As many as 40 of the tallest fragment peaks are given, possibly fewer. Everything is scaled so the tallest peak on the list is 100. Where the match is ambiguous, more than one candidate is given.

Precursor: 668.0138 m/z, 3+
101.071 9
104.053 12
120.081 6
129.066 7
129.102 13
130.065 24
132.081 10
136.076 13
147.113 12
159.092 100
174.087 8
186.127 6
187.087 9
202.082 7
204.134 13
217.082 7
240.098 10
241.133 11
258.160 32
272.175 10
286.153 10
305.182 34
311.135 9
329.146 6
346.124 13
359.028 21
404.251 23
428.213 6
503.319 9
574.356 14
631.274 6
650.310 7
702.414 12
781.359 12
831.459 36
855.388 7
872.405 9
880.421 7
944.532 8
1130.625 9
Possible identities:
* WVSEELQWIEQAVVTGK, confident
Molecular formula: C92H140N22O28
Calculated mass: 2001.0207 Da
Bond coverage: 12 of 16
From protein: CCA-adding enzyme (cca, P42977)
Organism: Bacillus subtilis
Precursor neutral mass: 2001.020 Da
Matched peaks:
101.071 9 imm(Q)
104.053 12 none
120.081 6 none
129.066 7 none
129.102 13 y1-H2O+
130.065 24 none
132.081 10 none
136.076 13 none
147.113 12 y1+
159.092 100 imm(W)
174.087 8 none
186.127 6 none
187.087 9 none
202.082 7 none
204.134 13 y2+
217.082 7 internal-SE
240.098 10 none
241.133 11 none
258.160 32 a2+
272.175 10 none
286.153 10 b2+
305.182 34 y3+
311.135 9 internal-EQA-H2O
329.146 6 internal-EQA
346.124 13 internal-SEE
359.028 21 none
404.251 23 y4+
428.213 6 internal-EQAV
503.319 9 y5+
574.356 14 y6+
631.274 6 b5+
650.310 7 none
702.414 12 y7+
781.359 12 none
831.459 36 y8+
855.388 7 b7-NH3+
872.405 9 b7+
880.421 7 none
944.532 8 y9+
1130.625 9 y10+

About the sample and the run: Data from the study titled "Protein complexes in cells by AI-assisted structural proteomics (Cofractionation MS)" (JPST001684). Sample species: Bacillus subtilis subsp. subtilis str. 168. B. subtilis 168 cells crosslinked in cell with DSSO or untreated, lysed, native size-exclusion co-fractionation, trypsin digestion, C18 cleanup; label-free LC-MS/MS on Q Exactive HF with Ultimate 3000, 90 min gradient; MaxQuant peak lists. Experimental condition: strain: 168. Digested with trypsin.